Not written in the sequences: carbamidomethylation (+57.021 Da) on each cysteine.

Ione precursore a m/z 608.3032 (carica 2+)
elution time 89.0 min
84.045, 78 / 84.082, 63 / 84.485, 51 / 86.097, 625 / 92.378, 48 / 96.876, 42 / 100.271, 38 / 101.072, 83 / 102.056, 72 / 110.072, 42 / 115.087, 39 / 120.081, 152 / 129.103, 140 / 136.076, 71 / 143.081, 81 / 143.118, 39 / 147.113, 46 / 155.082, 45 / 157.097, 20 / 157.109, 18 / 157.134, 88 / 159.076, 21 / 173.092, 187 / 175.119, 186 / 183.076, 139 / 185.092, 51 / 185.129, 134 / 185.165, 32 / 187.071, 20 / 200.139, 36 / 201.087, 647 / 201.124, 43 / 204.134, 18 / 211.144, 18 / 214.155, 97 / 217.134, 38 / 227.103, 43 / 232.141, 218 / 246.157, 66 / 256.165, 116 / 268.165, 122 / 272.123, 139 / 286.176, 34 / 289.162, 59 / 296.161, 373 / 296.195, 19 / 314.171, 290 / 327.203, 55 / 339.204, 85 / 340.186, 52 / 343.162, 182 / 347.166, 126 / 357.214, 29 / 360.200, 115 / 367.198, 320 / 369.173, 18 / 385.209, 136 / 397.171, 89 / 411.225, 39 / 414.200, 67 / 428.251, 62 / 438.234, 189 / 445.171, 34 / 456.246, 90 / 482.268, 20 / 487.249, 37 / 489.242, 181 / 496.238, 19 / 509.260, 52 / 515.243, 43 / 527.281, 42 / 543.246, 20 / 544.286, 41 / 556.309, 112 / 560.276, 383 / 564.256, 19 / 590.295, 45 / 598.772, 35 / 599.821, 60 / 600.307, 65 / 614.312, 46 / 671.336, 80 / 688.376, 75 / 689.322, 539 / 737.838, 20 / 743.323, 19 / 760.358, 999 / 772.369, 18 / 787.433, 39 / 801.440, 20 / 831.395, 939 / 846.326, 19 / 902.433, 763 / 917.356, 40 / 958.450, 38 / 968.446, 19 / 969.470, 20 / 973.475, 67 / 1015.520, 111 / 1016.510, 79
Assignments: 175.119 = y1 | 289.162 = y2 | 360.200 = y3 | 489.242 = y4 | 560.276 = y5 | 689.322 = y6 | 760.358 = y7 | 831.395 = y8 | 902.433 = y9 | 1015.520 = y10 | 201.087 = b2 | 314.171 = b3 | 385.209 = b4 | 456.246 = b5 | 527.281 = b6 | 157.109 = y1-H2O | 183.076 = b2-H2O | 296.161 = b3-H2O | 367.198 = b4-H2O | 438.234 = b5-H2O | 102.056 = a1 | 173.092 = a2 | 286.176 = a3 | 357.214 = a4 | 428.251 = a5 | 115.087 = int AA-CO | 143.081 = int AA | 157.134 = int AL-CO | 185.129 = int AL | 256.165 = int ALA | 272.123 = int AAE | 327.203 = int ALAA | 343.162 = int AAAE | 84.045 = immonium E-H2O | 86.097 = immonium L/I
Candidates:
- EALAAAEAEANR 0.99
Modifications: none
Calculated monoisotopic mass: 1214.5891 Da
Error: +2.2 ppm
Bonds covered: 10 of 11
Order not shown by the fragments: E1-A2

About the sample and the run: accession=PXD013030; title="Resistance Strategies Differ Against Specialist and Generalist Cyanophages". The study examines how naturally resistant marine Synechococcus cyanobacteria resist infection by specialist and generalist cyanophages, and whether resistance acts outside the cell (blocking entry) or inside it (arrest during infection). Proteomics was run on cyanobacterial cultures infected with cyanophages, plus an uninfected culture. Recorded for this sample: organism: Synechococcus; treatment: cyanophage infection. Protein cleavage by trypsin. Spectra were recorded on Q Exactive using HCD fragmentation.